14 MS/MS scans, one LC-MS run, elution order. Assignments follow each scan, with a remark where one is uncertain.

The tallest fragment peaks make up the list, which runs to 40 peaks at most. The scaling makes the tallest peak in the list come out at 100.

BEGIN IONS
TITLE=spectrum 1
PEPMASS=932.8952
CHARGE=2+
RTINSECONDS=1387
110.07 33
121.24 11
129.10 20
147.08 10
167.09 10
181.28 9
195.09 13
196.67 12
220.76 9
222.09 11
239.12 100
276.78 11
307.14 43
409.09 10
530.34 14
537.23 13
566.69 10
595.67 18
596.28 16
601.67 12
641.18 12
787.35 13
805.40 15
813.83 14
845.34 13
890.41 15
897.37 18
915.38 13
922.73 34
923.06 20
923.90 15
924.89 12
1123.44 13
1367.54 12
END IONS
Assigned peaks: no assignments
Match: no reliable match

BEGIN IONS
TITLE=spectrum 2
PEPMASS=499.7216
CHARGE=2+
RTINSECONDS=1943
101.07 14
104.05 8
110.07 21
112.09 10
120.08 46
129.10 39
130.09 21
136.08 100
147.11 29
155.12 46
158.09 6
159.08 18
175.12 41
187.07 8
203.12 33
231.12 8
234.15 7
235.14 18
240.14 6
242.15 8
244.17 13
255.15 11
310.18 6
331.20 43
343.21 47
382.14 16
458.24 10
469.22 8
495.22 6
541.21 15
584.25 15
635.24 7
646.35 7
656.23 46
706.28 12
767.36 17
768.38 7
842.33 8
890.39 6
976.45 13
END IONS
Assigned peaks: no assignments
Match: no confident match

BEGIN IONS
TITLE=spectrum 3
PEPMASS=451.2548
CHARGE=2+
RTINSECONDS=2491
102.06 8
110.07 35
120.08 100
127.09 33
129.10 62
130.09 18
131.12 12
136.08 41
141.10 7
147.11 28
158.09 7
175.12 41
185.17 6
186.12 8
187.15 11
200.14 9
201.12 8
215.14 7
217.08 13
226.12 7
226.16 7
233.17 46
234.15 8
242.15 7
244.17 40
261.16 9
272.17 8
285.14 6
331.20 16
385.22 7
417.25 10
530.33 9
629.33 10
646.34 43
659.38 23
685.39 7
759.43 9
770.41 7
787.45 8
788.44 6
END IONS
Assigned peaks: no assignments
Match: no reliable match

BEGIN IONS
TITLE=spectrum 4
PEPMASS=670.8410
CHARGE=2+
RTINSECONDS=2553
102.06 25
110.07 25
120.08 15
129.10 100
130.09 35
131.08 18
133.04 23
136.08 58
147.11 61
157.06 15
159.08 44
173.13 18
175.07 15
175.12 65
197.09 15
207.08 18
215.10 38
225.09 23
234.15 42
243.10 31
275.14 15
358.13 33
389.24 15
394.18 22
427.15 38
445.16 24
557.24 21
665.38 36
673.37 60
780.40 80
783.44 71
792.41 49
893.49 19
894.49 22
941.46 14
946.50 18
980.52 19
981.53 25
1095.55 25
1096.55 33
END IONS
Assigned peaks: no assignments
Match: no confident match

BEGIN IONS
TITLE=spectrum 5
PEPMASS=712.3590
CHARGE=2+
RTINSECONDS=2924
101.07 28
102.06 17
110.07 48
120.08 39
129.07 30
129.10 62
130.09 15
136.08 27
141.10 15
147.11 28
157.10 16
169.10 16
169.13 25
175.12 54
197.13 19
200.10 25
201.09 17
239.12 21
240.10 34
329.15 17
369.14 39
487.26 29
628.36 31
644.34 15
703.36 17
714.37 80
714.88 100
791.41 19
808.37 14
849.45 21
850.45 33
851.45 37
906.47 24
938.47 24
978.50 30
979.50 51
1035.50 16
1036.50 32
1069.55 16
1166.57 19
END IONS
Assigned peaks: 101.07 a1 | 102.06 imm E | 110.07 imm H | 120.08 imm F | 129.10 y1-H2O | 130.09 y1-NH3 | 147.11 y1 | 239.12 b2-H2O | 240.10 b2-NH3 | 369.14 b3-NH3 | 644.34 y6 | 791.41 y7 | 938.47 y8 | 1166.57 y10
Match: QQEVFFASTHTK as its M+1 isotope (0.90)
Intensity explained: 34%
Residues the ladder does not order: E3-V4, A7-T11

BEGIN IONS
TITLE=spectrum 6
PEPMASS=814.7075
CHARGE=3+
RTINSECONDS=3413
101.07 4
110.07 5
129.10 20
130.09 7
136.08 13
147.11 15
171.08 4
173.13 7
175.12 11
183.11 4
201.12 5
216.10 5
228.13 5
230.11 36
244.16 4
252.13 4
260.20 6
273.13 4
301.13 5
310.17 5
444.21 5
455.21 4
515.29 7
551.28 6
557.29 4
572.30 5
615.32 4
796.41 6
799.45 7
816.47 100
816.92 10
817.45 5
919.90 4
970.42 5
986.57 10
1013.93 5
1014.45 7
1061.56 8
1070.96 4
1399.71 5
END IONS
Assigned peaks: 130.09 y1-NH3 | 136.08 imm Y | 147.11 y1 | 173.13 a2 | 183.11 b2-H2O | 201.12 b2 | 310.17 y2 | 919.90 y16++ | 970.42 y17++ | 1013.93 y18++ | 1070.96 y19++
Match: LSTNSTGDDDSDDRLGQNQLYK (0.90)
Intensity explained: 19%
Residues the ladder does not order: L1-S2, G7-L20

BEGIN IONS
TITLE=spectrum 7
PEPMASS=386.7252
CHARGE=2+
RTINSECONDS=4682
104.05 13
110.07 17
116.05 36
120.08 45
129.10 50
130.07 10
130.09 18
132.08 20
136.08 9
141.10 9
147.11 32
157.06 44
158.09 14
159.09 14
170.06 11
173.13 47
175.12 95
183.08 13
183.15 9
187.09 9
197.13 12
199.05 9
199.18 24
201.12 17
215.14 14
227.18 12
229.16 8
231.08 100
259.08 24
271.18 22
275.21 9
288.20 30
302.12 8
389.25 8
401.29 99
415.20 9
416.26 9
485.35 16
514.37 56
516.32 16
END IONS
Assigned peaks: 104.05 imm M | 129.10 y1-H2O | 130.09 y1-NH3 | 147.11 y1 | 231.08 b2 | 275.21 y2 | 485.35 y4
Match: (ac)-MGGLPKK (0.60)

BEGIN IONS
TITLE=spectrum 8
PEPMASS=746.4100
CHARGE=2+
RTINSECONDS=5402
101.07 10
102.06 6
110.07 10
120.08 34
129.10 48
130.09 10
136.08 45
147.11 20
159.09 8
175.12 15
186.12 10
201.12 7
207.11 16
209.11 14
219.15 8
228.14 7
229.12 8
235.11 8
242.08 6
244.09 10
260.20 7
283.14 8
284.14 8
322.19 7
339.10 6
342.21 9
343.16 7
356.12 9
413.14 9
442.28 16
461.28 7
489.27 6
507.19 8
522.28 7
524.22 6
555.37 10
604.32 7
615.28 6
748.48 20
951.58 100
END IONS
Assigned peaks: no assignments
Match: unidentified

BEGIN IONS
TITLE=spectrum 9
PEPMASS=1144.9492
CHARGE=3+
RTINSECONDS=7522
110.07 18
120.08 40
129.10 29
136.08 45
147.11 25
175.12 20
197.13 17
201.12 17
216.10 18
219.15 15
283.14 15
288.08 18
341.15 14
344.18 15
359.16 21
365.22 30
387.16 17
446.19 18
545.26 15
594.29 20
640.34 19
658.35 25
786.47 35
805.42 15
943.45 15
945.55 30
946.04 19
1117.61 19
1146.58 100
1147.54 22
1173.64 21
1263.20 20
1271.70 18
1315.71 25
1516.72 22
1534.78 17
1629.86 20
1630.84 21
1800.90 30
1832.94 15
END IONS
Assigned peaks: no assignments
Match: no confident match

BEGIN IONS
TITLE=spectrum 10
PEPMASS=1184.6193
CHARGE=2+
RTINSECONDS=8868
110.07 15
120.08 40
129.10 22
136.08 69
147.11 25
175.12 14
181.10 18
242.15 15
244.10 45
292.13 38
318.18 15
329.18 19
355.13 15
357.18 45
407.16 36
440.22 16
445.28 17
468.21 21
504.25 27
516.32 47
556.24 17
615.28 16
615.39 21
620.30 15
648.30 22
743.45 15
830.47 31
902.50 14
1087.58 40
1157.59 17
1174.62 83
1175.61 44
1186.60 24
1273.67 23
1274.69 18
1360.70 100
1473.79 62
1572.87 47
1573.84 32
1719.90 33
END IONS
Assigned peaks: no assignments
Match: unassigned
Seems to contain ions of: YQDAGLFVISVSGEASQVAQGIK (2+, m/z 1184.12): 147.11 y1 | 292.13 b2 | 407.16 b3 | 445.28 y4 | 743.45 y7 | 830.47 y8 | 1273.67 y13 | 1360.70 y14 | 1473.79 y15

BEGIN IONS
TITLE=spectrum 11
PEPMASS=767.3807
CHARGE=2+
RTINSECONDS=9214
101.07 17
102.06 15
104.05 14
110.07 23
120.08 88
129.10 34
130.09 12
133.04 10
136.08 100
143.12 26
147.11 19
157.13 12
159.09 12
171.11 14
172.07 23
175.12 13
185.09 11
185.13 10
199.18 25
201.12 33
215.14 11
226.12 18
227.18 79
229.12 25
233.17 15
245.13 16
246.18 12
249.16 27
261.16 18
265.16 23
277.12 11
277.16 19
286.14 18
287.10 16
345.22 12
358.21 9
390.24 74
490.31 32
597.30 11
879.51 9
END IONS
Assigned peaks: no assignments
Match: not identified

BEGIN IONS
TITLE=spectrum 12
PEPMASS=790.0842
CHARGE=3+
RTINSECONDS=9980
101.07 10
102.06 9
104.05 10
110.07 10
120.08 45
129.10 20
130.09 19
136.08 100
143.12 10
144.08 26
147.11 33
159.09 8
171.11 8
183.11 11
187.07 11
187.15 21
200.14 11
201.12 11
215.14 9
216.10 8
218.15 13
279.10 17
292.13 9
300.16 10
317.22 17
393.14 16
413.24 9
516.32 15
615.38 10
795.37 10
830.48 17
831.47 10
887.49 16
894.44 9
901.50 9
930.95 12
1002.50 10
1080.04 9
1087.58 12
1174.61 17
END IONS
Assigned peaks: no assignments
Match: none found
Seems to contain ions of: YQDAGLFVISVSGEASQVAQGIK (3+, m/z 789.75): 147.11 y1 | 292.13 b2 | 317.22 y3 | 615.38 y6 | 830.48 y8 | 894.44 b8 | 901.50 y9 | 1087.58 y11 | 1174.61 y12

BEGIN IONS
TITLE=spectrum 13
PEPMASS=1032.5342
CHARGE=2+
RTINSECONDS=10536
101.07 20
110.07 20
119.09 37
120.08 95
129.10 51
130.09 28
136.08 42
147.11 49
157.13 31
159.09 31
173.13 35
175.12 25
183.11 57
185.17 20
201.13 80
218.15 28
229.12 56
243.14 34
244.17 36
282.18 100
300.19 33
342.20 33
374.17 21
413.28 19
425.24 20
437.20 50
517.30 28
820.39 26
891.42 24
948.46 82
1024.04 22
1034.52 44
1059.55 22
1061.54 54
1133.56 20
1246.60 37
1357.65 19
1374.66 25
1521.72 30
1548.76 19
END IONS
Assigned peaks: no assignments
Match: no reliable match
Seems to contain ions of: VTVIEFQNAIGAGMDAEVAK (2+, m/z 1032.03): 147.11 y1 | 218.15 y2 | 300.19 b3 | 517.30 y5 | 820.39 y8 | 891.42 y9 | 1061.54 y11 | 1246.60 y13 | 1374.66 y14

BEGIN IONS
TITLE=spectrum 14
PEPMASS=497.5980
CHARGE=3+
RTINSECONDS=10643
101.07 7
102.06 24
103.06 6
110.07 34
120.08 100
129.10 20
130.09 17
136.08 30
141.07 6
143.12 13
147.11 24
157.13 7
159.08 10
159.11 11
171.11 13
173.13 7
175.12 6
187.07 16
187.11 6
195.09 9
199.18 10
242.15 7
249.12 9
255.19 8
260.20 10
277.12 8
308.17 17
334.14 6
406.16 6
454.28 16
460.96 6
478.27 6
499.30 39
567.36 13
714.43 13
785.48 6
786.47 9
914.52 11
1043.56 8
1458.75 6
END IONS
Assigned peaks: no assignments
Match: unidentified

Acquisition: Taxonomy: Candida albicans. The study examines how loss of the main mitochondrial RNA-degrading complex (mtEXO) changes the mitochondrial proteome of Candida albicans. Proteins from mitochondria isolated from mutant and control strains were compared by LC-MS/MS. Sample conditions: material: isolated mitochondria; extract: FASP trypsin digest. The proteins had been digested by trypsin. Acquired on LTQ Orbitrap Elite with HCD.